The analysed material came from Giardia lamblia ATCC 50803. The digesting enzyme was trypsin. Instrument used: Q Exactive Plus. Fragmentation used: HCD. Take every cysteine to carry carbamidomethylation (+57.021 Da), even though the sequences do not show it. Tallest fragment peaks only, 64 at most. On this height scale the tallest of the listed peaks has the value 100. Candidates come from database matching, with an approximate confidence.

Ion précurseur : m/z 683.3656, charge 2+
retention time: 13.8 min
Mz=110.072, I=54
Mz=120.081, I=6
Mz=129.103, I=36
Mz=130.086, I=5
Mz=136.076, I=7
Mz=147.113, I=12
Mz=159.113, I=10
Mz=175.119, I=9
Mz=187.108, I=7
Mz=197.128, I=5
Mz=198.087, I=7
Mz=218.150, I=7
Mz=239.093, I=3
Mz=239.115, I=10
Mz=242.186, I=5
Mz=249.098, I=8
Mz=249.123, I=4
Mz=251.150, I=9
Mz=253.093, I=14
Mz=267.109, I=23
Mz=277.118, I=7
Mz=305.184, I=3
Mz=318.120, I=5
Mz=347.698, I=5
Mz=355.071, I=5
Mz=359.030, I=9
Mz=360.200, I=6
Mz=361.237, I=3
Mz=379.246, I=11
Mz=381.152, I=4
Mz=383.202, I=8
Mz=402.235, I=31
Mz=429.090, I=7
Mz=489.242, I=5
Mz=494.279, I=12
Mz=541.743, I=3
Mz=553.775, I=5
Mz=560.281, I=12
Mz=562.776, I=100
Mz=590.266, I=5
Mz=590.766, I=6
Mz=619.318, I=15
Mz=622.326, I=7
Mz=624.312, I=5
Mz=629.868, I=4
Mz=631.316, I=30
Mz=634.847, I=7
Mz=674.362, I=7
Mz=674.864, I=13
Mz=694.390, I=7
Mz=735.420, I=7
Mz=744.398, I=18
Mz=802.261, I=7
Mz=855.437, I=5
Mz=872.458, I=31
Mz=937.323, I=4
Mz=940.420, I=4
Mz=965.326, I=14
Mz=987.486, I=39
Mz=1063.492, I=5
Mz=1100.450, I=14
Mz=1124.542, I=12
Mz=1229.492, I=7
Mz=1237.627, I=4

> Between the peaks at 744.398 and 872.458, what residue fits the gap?
gap=128.060; residue=glutamine (Q); residue mass=128.059

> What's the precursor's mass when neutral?
With 1.00728 as the proton mass, (m/z − 1.00728) × 2 = 1364.717 Da.

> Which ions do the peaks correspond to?
175.119	y1 +R
360.200	y3 +NA
489.242	y4 +E
560.281	y5 +A
631.316	y6 +A
744.398	y7 +I
872.458	y8 +Q
987.486	y9 +D
1124.542	y10 +H
562.776	y10(2+)
1237.627	y11 +L
619.318	y11(2+)
242.186	b2 +KL
379.246	b3 +H
494.279	b4 +D
622.326	b5 +Q
735.420	b6 +I
855.437	y8-NH3
553.775	y10-H2O(2+)
361.237	b3-H2O
674.362	prec-H2O(2+)
251.150	internal LH
253.093	internal HD
381.152	internal HDQ
110.072	Imm-H

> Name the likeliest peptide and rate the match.
KLHDQIAAENAR (99%)
Further peaks fit a co-eluting peptide: HECASCGYPSAK/2 at m/z 683.78, with y1 147.113, y2 218.150, b2 267.109, y3 305.184, y4 402.235, b7 802.261, y9 940.420, b8 965.326, y10 1100.450, y11 1229.492